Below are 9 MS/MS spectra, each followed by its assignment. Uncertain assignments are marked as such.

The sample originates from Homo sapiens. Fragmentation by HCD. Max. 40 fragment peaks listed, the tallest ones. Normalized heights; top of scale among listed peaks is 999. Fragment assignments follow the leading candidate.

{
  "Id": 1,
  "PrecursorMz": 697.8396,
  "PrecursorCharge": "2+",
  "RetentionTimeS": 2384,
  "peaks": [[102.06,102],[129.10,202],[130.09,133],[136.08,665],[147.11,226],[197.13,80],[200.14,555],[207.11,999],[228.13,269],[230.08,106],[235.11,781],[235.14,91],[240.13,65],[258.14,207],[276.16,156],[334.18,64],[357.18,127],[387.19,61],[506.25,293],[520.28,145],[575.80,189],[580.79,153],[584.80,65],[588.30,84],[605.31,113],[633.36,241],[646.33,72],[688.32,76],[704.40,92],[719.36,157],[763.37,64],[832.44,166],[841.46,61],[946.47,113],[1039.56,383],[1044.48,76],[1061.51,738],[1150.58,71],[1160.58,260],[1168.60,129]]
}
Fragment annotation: 147.11 [y1], 276.16 [y2], 506.25 [y4], 605.31 [y5], 719.36 [y6], 832.44 [y7], 1061.51 [y9], 1160.58 [y10], 580.79 [y10++], 235.11 [b2], 334.18 [b3], 129.10 [y1-H2O], 130.09 [y1-NH3], 258.14 [y2-H2O], 387.19 [y3-H2O], 1044.48 [y9-NH3], 207.11 [a2], 200.14 [int(NL-CO)], 228.13 [int(NL)], 230.08 [int(N(deam)N)], 102.06 [immonium E], 136.08 [immonium Y]
Call: AYVN(deam)NLNVTEEK
How sure: likely, 80%
Other contenders: AYVNN(deam)LNVTEEK - unlikely, 10%
Neutral mass: 1393.665 Da

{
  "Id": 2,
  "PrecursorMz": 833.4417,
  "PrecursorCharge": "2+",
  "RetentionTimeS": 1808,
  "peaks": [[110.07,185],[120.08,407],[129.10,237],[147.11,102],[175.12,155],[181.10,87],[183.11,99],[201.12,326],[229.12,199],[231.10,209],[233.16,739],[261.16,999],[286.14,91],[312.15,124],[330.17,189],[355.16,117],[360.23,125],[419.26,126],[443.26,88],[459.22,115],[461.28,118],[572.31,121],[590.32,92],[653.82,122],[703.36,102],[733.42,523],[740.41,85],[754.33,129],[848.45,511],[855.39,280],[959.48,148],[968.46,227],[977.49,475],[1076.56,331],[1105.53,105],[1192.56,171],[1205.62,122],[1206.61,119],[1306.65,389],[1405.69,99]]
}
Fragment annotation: 147.11 [y1], 419.26 [y4], 733.42 [y8], 848.45 [y9], 977.49 [y10], 1076.56 [y11], 1306.65 [y13], 653.82 [y13++], 703.36 [y14++], 261.16 [b2], 360.23 [b3], 461.28 [b4], 590.32 [b5], 129.10 [y1-H2O], 959.48 [y10-H2O], 572.31 [b5-H2O], 233.16 [a2], 183.11 [int(VT-H2O)], 201.12 [int(VT)], 231.10 [int(TE)], 312.15 [int(VTE-H2O)], 330.17 [int(VTE)], 120.08 [immonium F]
Call: FLVTEVEN(deam)GGSLGSKK
How sure: confident, 99%
Other contenders: none found
Neutral mass: 1664.869 Da
Probable co-eluting peptide: DLGSVSHLTGYETER, charge 2, m/z 832.40; its peaks: 175.12 [y1], 229.12 [b2], 286.14 [b3], 754.33 [y6], 855.39 [y7], 968.46 [y8], 1105.53 [y9], 1192.56 [y10]

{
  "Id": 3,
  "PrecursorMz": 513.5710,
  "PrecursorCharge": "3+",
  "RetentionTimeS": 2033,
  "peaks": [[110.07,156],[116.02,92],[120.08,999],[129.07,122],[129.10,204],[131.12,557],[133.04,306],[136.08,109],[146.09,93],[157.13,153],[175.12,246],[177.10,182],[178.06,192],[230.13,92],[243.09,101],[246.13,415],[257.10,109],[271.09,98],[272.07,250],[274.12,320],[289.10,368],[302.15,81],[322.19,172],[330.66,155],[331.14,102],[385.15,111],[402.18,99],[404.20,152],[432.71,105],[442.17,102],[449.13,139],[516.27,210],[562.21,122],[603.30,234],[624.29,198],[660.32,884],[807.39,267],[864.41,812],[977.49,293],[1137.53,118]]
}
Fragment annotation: 175.12 [y1], 322.19 [y2], 230.13 [y3++], 516.27 [y4], 603.30 [y5], 302.15 [y5++], 660.32 [y6], 330.66 [y6++], 807.39 [y7], 404.20 [y7++], 864.41 [y8], 432.71 [y8++], 977.49 [y9], 1137.53 [y10], 274.12 [b2], 402.18 [b3], 562.21 [b4], 624.29 [y11-H2O++], 385.15 [b3-NH3], 246.13 [a2], 289.10 [int(C(cam)Q)], 449.13 [int(C(cam)QC(cam))], 110.07 [immonium H], 120.08 [immonium F], 133.04 [immonium C(cam)]
Call: LC(cam)QC(cam)LGFGSGHFR
How sure: confident, 99%
Other contenders: none found
Neutral mass: 1537.691 Da

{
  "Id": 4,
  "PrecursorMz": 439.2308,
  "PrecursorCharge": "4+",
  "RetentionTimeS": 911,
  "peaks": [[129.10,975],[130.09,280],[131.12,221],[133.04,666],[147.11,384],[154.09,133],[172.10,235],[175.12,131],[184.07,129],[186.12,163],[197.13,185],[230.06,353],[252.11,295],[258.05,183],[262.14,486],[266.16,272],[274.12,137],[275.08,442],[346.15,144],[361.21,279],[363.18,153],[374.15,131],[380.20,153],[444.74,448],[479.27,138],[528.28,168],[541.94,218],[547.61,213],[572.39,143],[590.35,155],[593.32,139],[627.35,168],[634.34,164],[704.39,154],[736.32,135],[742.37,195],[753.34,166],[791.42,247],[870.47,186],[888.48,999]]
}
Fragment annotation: 147.11 [y1], 262.14 [y2], 361.21 [y3], 590.35 [y5], 704.39 [y6], 791.42 [y7], 888.48 [y8], 444.74 [y8++], 634.34 [y11++], 547.61 [y14+++], 274.12 [b2], 129.10 [y1-H2O], 130.09 [y1-NH3], 870.47 [y8-H2O], 374.15 [int(C(cam)NV)], 380.20 [int(NHK)], 479.27 [int(VNHK)], 528.28 [int(PSNTK)], 627.35 [int(PSNTKV)], 133.04 [immonium C(cam)]
Call: IC(cam)NVNHKPSNTKVDK
How sure: confident, 99%
Other contenders: none found
Neutral mass: 1752.894 Da

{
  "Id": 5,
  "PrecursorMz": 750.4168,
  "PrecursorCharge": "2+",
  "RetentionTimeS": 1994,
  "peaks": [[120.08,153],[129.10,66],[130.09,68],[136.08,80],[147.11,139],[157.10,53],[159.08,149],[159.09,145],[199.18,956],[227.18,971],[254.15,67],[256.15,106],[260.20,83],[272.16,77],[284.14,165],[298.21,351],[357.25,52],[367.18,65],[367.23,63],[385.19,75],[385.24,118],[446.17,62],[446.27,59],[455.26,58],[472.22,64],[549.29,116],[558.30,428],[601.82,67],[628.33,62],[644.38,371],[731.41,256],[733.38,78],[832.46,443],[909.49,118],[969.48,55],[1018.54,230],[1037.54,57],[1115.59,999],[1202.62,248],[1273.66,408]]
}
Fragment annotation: 147.11 [y1], 260.20 [y2], 446.27 [y3], 644.38 [y5], 731.41 [y6], 832.46 [y7], 1018.54 [y8], 1115.59 [y9], 558.30 [y9++], 1202.62 [y10], 601.82 [y10++], 1273.66 [y11], 227.18 [b2], 298.21 [b3], 385.24 [b4], 129.10 [y1-H2O], 130.09 [y1-NH3], 549.29 [y9-H2O++], 628.33 [y11-H2O++], 367.23 [b4-H2O], 199.18 [a2], 357.25 [a4], 159.08 [int(AS)], 254.15 [int(LAS-H2O)], 256.15 [int(PW-CO)], 272.16 [int(LAS)], 284.14 [int(PW)], 367.18 [int(PWT-H2O)], 385.19 [int(PWT)], 472.22 [int(SPWT)], 159.09 [immonium W]
Call: LLASPWTSPTWLK
How sure: confident, 99%
Other contenders: none found
Neutral mass: 1498.819 Da

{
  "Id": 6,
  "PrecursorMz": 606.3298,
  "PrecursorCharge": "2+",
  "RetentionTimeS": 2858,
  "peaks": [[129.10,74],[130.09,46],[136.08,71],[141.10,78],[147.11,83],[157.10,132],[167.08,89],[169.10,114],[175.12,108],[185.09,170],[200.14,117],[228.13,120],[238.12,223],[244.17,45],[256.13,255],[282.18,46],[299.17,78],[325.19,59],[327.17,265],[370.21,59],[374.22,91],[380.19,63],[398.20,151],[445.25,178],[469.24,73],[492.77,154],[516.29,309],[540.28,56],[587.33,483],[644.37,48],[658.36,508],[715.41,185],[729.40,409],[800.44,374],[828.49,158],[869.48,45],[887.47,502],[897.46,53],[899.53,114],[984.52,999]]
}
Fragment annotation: 175.12 [y1], 374.22 [y4], 445.25 [y5], 516.29 [y6], 587.33 [y7], 658.36 [y8], 729.40 [y9], 800.44 [y10], 887.47 [y11], 984.52 [y12], 492.77 [y12++], 228.13 [b2], 325.19 [b3], 200.14 [a2], 157.10 [int(PS-CO)], 167.08 [int(PS-H2O)], 185.09 [int(PS)], 238.12 [int(PSA-H2O)], 256.13 [int(PSA)], 327.17 [int(PSAA)], 398.20 [int(PSAAA)], 469.24 [int(PSAAAA)]
Call: (carb)-AIPSAAAAAAAAGR
How sure: confident, 99%
Other contenders: none found
Neutral mass: 1210.645 Da

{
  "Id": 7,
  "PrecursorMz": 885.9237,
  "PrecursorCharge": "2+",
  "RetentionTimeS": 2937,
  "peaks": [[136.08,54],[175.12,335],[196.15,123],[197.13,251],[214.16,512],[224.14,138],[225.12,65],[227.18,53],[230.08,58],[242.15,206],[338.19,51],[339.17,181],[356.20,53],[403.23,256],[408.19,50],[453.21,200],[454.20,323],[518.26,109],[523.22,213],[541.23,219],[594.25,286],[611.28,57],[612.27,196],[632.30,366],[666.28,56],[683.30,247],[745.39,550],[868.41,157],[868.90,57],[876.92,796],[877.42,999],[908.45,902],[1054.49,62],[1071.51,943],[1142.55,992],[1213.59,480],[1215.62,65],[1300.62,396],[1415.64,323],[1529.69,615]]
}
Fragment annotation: 175.12 [y1], 403.23 [y3], 518.26 [y4], 632.30 [y5], 745.39 [y6], 908.45 [y7], 1071.51 [y8], 1142.55 [y9], 1213.59 [y10], 1300.62 [y11], 1415.64 [y12], 1529.69 [y13], 242.15 [b2], 356.20 [b3], 1054.49 [y8-NH3], 224.14 [b2-H2O], 225.12 [b2-NH3], 338.19 [b3-H2O], 339.17 [b3-NH3], 453.21 [b4-H2O], 454.20 [b4-NH3], 541.23 [b5-NH3], 611.28 [b6-H2O], 612.27 [b6-NH3], 683.30 [b7-NH3], 214.16 [a2], 876.92 [prec-H2O++], 877.42 [prec-NH3++], 230.08 [int(ND)], 136.08 [immonium Y]
Call: QLNDSAAYYLNDLDR
How sure: confident, 99%
Other contenders: none found
Neutral mass: 1769.833 Da

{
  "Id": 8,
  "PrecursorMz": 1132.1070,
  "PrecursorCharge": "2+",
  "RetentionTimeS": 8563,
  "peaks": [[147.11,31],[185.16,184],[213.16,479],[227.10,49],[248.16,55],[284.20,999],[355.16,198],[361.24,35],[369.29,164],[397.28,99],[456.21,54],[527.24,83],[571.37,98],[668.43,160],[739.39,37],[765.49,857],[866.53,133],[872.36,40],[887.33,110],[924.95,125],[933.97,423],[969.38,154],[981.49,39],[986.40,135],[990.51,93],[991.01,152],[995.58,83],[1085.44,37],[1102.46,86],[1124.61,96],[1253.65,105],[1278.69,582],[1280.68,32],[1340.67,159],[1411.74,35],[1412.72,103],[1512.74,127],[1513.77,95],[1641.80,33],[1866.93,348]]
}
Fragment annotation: 147.11 [y1], 248.16 [y2], 361.24 [y3], 571.37 [y5], 668.43 [y6], 765.49 [y7], 866.53 [y8], 995.58 [y9], 1124.61 [y10], 1253.65 [y11], 1340.67 [y12], 1411.74 [y13], 1866.93 [y17], 933.97 [y17++], 990.51 [y18++], 213.16 [b2], 284.20 [b3], 397.28 [b4], 924.95 [y17-H2O++], 981.49 [y18-H2O++], 185.16 [a2], 369.29 [a4], 227.10 [int(PE)], 355.16 [int(PEQ)], 456.21 [int(PEQT)], 527.24 [int(PEQTA)], 991.01 [y18++ iso1]
Call: LVALPEQTASEEETPPPLLTK
How sure: confident, 99%
Other contenders: none found
Neutral mass: 2262.199 Da

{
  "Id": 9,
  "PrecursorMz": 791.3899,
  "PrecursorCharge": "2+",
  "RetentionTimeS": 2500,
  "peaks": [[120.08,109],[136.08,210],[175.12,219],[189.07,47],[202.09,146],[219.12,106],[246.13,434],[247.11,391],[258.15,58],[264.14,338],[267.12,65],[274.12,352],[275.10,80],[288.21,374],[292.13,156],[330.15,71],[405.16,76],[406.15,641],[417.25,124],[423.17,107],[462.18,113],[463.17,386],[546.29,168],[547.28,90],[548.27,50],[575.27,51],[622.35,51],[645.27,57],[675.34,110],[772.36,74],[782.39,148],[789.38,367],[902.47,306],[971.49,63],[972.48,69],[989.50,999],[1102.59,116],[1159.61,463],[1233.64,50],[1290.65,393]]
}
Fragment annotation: 175.12 [y1], 288.21 [y2], 417.25 [y3], 546.29 [y4], 675.34 [y5], 789.38 [y6], 902.47 [y7], 989.50 [y8], 1102.59 [y9], 1159.61 [y10], 1290.65 [y11], 292.13 [b2], 423.17 [b3], 772.36 [y6-NH3], 971.49 [y8-H2O], 972.48 [y8-NH3], 274.12 [b2-H2O], 405.16 [b3-H2O], 406.15 [b3-NH3], 462.18 [b4-H2O], 463.17 [b4-NH3], 575.27 [b5-H2O], 264.14 [a2], 782.39 [prec-H2O++], 189.07 [int(MG)], 258.15 [int(GLS)], 136.08 [immonium Y]
Call: QYMGLSLNEEEIR
How sure: confident, 99%
Other contenders: none found
Neutral mass: 1580.765 Da